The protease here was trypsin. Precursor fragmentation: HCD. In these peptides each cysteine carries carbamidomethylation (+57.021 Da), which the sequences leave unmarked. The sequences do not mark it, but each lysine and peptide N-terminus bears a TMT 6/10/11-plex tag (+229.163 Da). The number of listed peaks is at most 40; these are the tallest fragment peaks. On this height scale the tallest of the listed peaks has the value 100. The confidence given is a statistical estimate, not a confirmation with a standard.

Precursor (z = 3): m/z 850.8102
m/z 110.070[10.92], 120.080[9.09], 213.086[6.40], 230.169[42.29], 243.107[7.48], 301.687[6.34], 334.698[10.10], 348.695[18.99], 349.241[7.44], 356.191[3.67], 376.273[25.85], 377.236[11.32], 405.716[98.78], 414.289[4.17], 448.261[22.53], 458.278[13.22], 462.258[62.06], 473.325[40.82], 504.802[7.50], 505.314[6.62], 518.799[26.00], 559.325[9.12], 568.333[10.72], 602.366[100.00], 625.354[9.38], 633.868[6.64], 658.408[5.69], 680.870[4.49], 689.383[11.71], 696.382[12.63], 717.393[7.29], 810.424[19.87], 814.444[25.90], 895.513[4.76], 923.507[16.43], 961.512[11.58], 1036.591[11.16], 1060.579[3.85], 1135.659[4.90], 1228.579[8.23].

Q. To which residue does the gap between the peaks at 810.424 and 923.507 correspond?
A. Gap of 113.083 observed, consistent with residue mass 113.084 for leucine or isoleucine (L/I).

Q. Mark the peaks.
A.
  376.273 y(1)
  505.314 y(2)
  602.366 y(3)
  301.687 y(3)++
  717.393 y(4)
  814.444 y(5)
  961.512 y(6)
  1060.579 y(7)
  458.278 b(2)
  559.325 b(3)
  696.382 b(4)
  348.695 b(4)++
  810.424 b(5)
  405.716 b(5)++
  923.507 b(6)
  462.258 b(6)++
  1036.591 b(7)
  518.799 b(7)++
  1135.659 b(8)
  568.333 b(8)++
  625.354 b(9)++
  689.383 b(10)++
  680.870 b(10)-NH3++
  895.513 a(6)
  213.086 int. PD
  243.107 int. NQ
  356.191 int. NQL
  110.070 imm. H
  120.080 imm. F
  230.169 cleaved tag

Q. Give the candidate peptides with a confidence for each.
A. IDTHNIIVNQLVFPDPEK
ID confidence: 0.99

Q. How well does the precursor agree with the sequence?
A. The expected m/z is 850.8159, making the error -6.7 ppm.

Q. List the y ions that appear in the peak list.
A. y1, y2, y3, y4, y5, y6 and y7.